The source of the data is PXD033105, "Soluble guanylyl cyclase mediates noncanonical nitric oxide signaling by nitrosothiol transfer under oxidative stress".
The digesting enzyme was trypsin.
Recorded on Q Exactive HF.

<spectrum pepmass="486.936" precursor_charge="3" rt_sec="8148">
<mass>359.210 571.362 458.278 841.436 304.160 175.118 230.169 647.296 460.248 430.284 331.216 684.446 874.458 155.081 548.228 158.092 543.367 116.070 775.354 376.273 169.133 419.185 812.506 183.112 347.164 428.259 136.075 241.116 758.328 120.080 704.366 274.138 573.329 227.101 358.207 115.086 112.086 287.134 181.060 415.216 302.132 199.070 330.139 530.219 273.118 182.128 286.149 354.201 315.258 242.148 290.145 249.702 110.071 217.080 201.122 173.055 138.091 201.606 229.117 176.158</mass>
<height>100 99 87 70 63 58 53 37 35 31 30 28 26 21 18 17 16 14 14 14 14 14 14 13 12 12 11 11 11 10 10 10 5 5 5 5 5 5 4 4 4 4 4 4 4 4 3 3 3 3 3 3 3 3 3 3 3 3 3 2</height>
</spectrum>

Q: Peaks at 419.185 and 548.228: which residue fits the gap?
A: The interval measures 129.043 and matches glutamate (E), residue mass 129.043.

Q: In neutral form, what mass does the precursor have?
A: Evaluating 3 × (m/z − 1.00728) gives 1457.786 Da.

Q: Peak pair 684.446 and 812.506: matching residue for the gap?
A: The observed gap, 128.060, agrees with the residue mass of glutamine (Q), 128.059.

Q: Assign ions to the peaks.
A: 175.118 is y1 +R, 304.160 is y2 +E, 419.185 is y3 +D, 548.228 is y4 +E, 647.296 is y5 +V, 775.354 is y6 +Q, 359.210 is b1 +[+229.1629]-E, 458.278 is b2 +V, 571.362 is b3 +L, 684.446 is b4 +L, 812.506 is b5 +Q, 158.092 is y1-NH3, 286.149 is y2-H2O, 287.134 is y2-NH3, 530.219 is y4-H2O, 758.328 is y6-NH3, 331.216 is a1, 430.284 is a2, 543.367 is a3, 201.122 is internal VE-CO, 229.117 is internal VE, 242.148 is internal LQ, 112.086 is Imm-R-NH3, 230.169 is whole tag

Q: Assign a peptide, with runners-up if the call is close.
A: [+229.1629]-EVLLQVEDER (0.99)

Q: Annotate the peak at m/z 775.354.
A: The ion y6 gives the peak at m/z 775.354; it corresponds to the last 6 residues (QVEDER), charge 1+.